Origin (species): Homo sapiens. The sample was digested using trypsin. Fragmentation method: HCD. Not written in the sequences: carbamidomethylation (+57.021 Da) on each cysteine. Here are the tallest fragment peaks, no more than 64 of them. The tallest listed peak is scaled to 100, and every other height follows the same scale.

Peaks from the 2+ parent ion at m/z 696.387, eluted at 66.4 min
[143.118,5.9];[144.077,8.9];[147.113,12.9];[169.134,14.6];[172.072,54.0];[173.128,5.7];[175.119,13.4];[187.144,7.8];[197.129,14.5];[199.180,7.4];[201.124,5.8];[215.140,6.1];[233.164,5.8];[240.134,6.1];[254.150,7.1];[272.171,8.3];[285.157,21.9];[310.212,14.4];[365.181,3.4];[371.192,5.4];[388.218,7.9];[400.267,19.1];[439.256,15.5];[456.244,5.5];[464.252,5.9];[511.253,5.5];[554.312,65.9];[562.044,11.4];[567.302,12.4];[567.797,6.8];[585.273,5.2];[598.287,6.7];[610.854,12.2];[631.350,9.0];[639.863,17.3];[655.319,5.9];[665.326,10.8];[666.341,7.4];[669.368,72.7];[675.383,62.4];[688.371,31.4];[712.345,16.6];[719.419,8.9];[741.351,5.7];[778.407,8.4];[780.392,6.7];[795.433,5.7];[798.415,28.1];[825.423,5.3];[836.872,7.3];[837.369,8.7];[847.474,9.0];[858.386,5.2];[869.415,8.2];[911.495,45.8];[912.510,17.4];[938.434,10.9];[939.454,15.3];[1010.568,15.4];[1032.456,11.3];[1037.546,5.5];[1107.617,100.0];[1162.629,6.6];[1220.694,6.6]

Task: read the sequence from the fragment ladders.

With m/z 696.387 and charge 2+, the precursor has a neutral mass of 1390.759 Da.

y series read C-terminus first; origin at water plus a proton (19.018):
y1 175.119: +156.101 = R
y2 272.171: +97.052 = P
y3 400.267: +128.096 = K
y(n) 669.368: +269.101 = a gap that this step does not resolve
y(n) 798.415: +129.047 = E
y(n) 911.495: +113.080 = L/I
y(n) 1010.568: +99.073 = V
y(n) 1107.617: +97.049 = P
y(n) 1220.694: +113.077 = L/I
MH+ minus the last y ion: 171.07 = a mass that would fit G + N

b ladder as read from the N-terminus, with a proton (1.007) as the base:
b(n) 172.072: +171.065 = a mass that would fit G + N
b(n) 285.157: +113.085 = L/I

Together the steps give <171.065>LPVLE<269.101>KPR, with each open stretch written as its mass. I and L are not distinguished.

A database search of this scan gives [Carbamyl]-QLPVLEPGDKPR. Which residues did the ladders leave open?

171.065: [Carbamyl]-Q, 171.064 by calculation
269.101: PGD, 269.101 by calculation
Total: 1390.757 Da calculated, 1390.759 Da from the precursor.

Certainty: confident, 99%
Peak identities: 144.077 a1+, 169.134 internal PV-CO, 172.072 b1+, 175.119 y1+, 197.129 internal PV, 272.171 y2+, 285.157 b2+, 310.212 internal LPV, 365.181 b3-NH3+, 400.267 y3+, 439.256 internal PVLE, 464.252 b4-NH3+, 554.312 y10++, 610.854 y11++, 669.368 y6+, 798.415 y7+, 911.495 y8+, 1010.568 y9+, 1107.617 y10+, 1220.694 y11+